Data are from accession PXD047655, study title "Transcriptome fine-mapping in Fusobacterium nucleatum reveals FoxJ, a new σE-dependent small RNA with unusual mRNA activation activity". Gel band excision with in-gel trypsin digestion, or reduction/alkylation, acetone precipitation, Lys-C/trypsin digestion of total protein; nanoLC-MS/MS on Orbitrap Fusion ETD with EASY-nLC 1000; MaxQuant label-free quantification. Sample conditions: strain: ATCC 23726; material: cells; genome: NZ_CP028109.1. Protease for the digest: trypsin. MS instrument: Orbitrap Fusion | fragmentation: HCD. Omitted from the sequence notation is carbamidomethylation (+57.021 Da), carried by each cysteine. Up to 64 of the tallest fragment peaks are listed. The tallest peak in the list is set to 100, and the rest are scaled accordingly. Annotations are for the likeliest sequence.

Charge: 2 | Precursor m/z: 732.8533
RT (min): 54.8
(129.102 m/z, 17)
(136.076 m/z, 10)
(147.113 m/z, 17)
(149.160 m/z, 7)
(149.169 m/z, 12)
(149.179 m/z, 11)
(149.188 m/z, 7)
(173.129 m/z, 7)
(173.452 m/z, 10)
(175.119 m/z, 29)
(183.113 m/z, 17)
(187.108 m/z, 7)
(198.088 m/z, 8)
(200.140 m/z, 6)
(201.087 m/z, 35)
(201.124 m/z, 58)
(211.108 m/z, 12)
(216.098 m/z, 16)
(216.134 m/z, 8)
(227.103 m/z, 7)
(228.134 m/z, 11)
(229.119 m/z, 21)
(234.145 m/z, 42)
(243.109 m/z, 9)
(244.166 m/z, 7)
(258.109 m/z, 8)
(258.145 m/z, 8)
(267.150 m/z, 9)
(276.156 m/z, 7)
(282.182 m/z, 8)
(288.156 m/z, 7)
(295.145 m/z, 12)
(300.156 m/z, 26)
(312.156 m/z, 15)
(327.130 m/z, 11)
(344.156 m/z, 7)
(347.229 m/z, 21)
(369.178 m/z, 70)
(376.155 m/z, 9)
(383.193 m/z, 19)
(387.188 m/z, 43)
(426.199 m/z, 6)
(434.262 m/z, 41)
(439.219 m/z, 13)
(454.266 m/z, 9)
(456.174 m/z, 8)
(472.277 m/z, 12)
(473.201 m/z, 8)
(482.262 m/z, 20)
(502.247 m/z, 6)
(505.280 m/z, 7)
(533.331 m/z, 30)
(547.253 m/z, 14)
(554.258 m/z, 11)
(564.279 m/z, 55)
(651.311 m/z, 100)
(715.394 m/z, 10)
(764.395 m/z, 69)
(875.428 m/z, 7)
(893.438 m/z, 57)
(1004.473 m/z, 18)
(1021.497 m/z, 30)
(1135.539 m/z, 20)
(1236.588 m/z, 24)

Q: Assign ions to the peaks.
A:
175.12: y1
564.28: y4
651.31: y5
764.40: y6
893.44: y7
1021.50: y8
1135.54: y9
1236.59: y10
229.12: b2
547.25: y4-17
875.43: y7-18
1004.47: y8-17
502.25: y8-18^2
211.11: b2-18
312.16: b3-18
426.20: b4-18
554.26: b5-18
201.12: a2
198.09: internal TN-18
216.10: internal TN
243.11: internal NQ
258.11: internal QE
344.16: internal TNQ
473.20: internal TNQE
136.08: immonium Y

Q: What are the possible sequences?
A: EVTNQEISPYER
P(correct): 0.99

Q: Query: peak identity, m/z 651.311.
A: The ion y5 gives the peak at m/z 651.311; it corresponds to the last 5 residues (SPYER), charge 1+.

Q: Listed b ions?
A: b2.

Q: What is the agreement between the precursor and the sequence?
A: The deviation from the calculated m/z of 732.8519 is +1.9 ppm.